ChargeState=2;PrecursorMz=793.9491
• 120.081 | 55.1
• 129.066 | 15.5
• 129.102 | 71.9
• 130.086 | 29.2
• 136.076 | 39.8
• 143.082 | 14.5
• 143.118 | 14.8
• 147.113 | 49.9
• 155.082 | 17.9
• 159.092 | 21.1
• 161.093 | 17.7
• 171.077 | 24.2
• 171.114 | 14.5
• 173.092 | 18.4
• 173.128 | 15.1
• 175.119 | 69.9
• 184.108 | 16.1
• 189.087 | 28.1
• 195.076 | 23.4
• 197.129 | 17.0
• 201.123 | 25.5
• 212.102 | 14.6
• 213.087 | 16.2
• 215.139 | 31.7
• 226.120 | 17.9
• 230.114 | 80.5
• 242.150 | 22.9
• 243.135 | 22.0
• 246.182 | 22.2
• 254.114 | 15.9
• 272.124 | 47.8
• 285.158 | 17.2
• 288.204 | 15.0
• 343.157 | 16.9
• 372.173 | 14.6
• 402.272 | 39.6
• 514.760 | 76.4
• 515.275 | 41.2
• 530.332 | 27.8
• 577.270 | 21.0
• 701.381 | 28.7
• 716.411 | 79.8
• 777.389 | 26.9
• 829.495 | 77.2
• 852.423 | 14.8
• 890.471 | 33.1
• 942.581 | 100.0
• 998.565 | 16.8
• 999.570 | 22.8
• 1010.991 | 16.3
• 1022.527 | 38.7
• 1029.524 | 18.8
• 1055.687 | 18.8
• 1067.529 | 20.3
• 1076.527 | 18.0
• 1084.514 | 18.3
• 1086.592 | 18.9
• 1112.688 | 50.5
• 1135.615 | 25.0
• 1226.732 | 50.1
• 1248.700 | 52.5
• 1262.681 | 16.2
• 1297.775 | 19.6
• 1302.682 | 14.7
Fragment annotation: y1 147.113 | y2 246.182 | y4 402.272 | y5 530.332 | y6 716.411 | y7 829.495 | y8 942.581 | y10 1112.688 | y11 1226.732 | y12 1297.775 | b2 189.087 | y1-H2O 129.102 | y1-NH3 130.086 | b2-H2O 171.077 | b3-H2O 272.124 | a2 161.093 | int. NGL 285.158 | immonium W 159.092
Proposed peptide: TSTANGLLLWQGVVK (99%)
Mods: none | Calculated mass: 1585.8828 Da | Precursor error: +0.5 ppm | Intensity explained: 40% | Order not fixed by the main ion series: T1-S2, G6-L7, G12-V13

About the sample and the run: The sample: strain: H9c2. Enzyme: trypsin. The method of fragmentation was HCD.